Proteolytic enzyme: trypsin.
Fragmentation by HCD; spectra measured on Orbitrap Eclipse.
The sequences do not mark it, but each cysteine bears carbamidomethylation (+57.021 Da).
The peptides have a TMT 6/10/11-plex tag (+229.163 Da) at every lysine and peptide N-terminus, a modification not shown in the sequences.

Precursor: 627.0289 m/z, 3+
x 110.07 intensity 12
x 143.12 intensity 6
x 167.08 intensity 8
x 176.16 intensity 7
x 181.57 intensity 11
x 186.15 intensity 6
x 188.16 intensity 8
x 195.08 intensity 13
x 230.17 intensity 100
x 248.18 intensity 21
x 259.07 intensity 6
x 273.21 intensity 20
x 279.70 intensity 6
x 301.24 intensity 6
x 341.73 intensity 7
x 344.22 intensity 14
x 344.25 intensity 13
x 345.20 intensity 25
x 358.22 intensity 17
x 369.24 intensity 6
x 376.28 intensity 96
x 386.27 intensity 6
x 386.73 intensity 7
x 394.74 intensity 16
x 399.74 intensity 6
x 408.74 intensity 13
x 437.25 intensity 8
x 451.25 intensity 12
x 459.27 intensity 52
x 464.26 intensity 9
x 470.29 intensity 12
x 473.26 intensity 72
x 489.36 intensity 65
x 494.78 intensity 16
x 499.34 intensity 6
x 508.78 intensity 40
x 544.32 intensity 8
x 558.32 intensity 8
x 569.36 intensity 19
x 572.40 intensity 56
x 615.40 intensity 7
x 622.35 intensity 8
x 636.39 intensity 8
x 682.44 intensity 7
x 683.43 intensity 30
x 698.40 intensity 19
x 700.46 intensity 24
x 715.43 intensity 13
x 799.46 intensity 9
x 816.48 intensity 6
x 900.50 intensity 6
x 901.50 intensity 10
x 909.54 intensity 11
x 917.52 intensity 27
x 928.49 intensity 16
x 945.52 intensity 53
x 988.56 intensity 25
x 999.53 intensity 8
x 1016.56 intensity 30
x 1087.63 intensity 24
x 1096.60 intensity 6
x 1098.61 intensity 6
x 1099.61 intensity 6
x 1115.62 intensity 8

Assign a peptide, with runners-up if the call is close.
RTVETEAVQM(+15.99)LK
Chance of being right: 99%

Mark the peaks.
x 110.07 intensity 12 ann n/a
x 143.12 intensity 6 ann n/a
x 167.08 intensity 8 ann n/a
x 176.16 intensity 7 ann n/a
x 181.57 intensity 11 ann n/a
x 186.15 intensity 6 ann n/a
x 188.16 intensity 8 ann n/a
x 195.08 intensity 13 ann n/a
x 230.17 intensity 100 ann cleaved tag
x 248.18 intensity 21 ann n/a
x 259.07 intensity 6 ann n/a
x 273.21 intensity 20 ann n/a
x 279.70 intensity 6 ann n/a
x 301.24 intensity 6 ann n/a
x 341.73 intensity 7 ann n/a
x 344.22 intensity 14 ann n/a
x 344.25 intensity 13 ann n/a
x 345.20 intensity 25 ann n/a
x 358.22 intensity 17 ann b4++
x 369.24 intensity 6 ann n/a
x 376.28 intensity 96 ann y1
x 386.27 intensity 6 ann b1
x 386.73 intensity 7 ann n/a
x 394.74 intensity 16 ann n/a
x 399.74 intensity 6 ann b5-H2O++
x 408.74 intensity 13 ann b5++
x 437.25 intensity 8 ann n/a
x 451.25 intensity 12 ann n/a
x 459.27 intensity 52 ann y6-NH3++
x 464.26 intensity 9 ann b6-H2O++
x 470.29 intensity 12 ann b2-NH3
x 473.26 intensity 72 ann b6++
x 489.36 intensity 65 ann y2
x 494.78 intensity 16 ann n/a
x 499.34 intensity 6 ann n/a
x 508.78 intensity 40 ann b7++
x 544.32 intensity 8 ann n/a
x 558.32 intensity 8 ann b8++
x 569.36 intensity 19 ann b3-NH3
x 572.40 intensity 56 ann y3-CH4SO
x 615.40 intensity 7 ann n/a
x 622.35 intensity 8 ann b9++
x 636.39 intensity 8 ann y3
x 682.44 intensity 7 ann n/a
x 683.43 intensity 30 ann n/a
x 698.40 intensity 19 ann b4-NH3
x 700.46 intensity 24 ann y4-CH4SO
x 715.43 intensity 13 ann b4
x 799.46 intensity 9 ann b5-NH3
x 816.48 intensity 6 ann b5
x 900.50 intensity 6 ann n/a
x 901.50 intensity 10 ann n/a
x 909.54 intensity 11 ann n/a
x 917.52 intensity 27 ann y6-NH3
x 928.49 intensity 16 ann b6-NH3
x 945.52 intensity 53 ann b6
x 988.56 intensity 25 ann a7
x 999.53 intensity 8 ann b7-NH3
x 1016.56 intensity 30 ann b7
x 1087.63 intensity 24 ann a8
x 1096.60 intensity 6 ann n/a
x 1098.61 intensity 6 ann n/a
x 1099.61 intensity 6 ann n/a
x 1115.62 intensity 8 ann b8